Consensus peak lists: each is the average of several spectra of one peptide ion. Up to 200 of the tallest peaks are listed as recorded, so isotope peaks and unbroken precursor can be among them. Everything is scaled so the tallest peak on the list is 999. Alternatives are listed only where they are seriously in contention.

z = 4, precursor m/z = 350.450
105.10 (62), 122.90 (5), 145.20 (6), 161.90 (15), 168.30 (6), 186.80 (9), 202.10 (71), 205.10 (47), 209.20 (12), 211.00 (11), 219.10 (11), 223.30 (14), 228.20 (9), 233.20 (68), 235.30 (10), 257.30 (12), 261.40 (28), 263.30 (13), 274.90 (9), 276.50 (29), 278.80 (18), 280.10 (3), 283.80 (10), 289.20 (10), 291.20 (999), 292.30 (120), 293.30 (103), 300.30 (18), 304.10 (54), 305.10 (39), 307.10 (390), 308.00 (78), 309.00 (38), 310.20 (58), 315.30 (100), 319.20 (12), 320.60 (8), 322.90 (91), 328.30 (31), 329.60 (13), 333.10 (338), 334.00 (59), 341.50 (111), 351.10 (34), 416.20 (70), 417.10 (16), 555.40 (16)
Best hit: AAC[+57.0215]LLPKLDELR 80%
Ion assignments: 291.20 is y7^3 | 416.20 is b4 | 417.10 is b4 iso1

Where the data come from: Material from Homo sapiens was analysed. Fragmentation was done with CID. MS2 resolution: low (0.5 m/z tolerance).